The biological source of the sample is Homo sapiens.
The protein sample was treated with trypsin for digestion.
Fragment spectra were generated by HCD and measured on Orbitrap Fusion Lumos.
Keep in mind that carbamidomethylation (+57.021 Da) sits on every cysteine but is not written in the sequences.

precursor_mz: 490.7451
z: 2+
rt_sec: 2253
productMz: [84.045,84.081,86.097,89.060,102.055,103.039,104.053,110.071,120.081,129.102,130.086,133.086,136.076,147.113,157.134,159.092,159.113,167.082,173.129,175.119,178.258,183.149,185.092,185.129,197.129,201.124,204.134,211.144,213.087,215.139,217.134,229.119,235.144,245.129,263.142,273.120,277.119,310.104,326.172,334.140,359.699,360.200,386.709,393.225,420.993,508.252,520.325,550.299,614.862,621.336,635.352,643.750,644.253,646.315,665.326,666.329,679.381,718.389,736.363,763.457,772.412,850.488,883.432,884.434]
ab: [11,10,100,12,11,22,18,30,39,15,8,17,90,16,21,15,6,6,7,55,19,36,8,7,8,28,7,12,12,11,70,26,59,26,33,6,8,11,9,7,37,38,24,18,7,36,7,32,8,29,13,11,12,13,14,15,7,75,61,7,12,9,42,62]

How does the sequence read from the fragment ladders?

Precursor neutral mass is 979.476 Da (m/z 490.7451, charge state 2+).

y ions: C-terminus first, starting mass water plus a proton (19.018):
y1 175.119: +156.101 = R
y 550.299: +375.180 = a gap of unknown composition
y 665.326: +115.027 = D
y 736.363: +71.037 = A
y 883.432: +147.069 = F
Gap from the last y ion to MH+: 97.05 = P

Combined: PFAD[gap 375.180]R. These steps give only the mass of each gap.

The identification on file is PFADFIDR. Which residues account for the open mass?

FID weighs 375.179, for the gap of 375.180.
The whole peptide comes to 979.476 Da, against 979.476 measured.

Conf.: 0.99
Fragment annotation: imm L/I (86.10), imm F (120.08), y1 (175.12), a2 (217.13), b2 (245.13), y2-NH3 (273.12), internal FAD (334.14), y4 (550.30), y5 (665.33), y6 (736.36), y7 (883.43)